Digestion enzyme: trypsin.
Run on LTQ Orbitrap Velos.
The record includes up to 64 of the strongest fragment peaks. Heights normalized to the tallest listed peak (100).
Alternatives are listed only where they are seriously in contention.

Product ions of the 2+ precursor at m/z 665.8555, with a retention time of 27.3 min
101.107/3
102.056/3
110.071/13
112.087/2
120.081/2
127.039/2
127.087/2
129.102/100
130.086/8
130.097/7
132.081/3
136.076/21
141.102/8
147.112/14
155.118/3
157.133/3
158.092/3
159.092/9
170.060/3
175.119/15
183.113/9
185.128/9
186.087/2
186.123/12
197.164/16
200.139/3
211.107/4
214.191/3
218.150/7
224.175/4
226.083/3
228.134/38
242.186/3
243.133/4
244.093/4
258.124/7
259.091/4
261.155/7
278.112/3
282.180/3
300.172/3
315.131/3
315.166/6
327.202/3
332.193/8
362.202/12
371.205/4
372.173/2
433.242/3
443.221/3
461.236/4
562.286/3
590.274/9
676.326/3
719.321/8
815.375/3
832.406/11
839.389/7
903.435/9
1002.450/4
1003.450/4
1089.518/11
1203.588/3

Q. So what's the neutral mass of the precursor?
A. Mass (neutral) 1329.696 Da, computed as (m/z − 1.00728) × 2.

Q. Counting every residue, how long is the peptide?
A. Residue count: 11.

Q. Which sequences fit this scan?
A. KIWALEEENAK (0.99)

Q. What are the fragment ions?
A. 147.112 is y(1); 218.150 is y(2); 332.193 is y(3); 461.236 is y(4); 590.274 is y(5); 719.321 is y(6); 832.406 is y(7); 903.435 is y(8); 1089.518 is y(9); 242.186 is b(2); 129.102 is y(1)-H2O; 130.086 is y(1)-NH3; 200.139 is y(2)-H2O; 315.166 is y(3)-NH3; 443.221 is y(4)-H2O; 815.375 is y(7)-NH3; 224.175 is b(2)-H2O; 101.107 is a(1); 214.191 is a(2); 315.131 is int ENA; 371.205 is int IWA; 372.173 is int LEE; 102.056 is imm. E; 159.092 is imm. W

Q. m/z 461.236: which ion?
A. Peak m/z 461.236 -> y(4): the last 4 residues (ENAK), charge 1+.

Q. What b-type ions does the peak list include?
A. b2.

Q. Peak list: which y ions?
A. y1, y2, y3, y4, y5, y6, y7, y8 and y9.